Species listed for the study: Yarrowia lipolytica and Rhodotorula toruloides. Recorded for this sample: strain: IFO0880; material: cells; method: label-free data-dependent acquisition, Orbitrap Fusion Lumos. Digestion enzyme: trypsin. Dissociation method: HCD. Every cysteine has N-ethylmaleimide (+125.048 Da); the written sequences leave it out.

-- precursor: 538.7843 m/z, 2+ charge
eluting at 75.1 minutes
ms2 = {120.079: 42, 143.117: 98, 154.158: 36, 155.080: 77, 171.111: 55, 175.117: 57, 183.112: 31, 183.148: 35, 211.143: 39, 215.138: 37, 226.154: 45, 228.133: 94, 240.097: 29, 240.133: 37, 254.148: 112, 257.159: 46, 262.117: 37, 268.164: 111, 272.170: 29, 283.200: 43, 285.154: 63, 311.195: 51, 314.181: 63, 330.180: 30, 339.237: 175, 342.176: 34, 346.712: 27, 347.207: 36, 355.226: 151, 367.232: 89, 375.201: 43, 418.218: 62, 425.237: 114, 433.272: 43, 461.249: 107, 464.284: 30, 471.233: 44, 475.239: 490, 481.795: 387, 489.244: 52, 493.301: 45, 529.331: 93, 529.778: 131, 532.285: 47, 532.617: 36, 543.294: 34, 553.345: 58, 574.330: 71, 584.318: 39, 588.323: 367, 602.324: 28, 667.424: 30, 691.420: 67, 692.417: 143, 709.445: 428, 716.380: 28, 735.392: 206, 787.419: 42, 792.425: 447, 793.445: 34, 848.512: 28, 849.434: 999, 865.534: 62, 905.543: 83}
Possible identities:
#1 GGLGGFLGGWR: 0.99
Chemical formula: C50H73N15O12
Bond coverage: 7 of 10
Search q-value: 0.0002
Neutral mass: 1075.554 Da
Labelled peaks: y_1 at 175.117; y_3 at 418.218; y_4 at 475.239; y_5 at 588.323; y_6 at 735.392; y_8 at 849.434; b_3 at 228.133; b_4 at 285.154; b_5 at 342.176; b_6 at 489.244; b_7 at 602.324; b_6-H2O at 471.233; b_7-H2O at 584.318; a_4 at 257.159; a_5 at 314.181; a_6 at 461.249; a_7 at 574.330; parent-H2O²⁺ at 529.778; int(GL-CO) at 143.117; int(GL) at 171.111; int(GGF) at 262.117; int(LGGF) at 375.201; imm. F at 120.079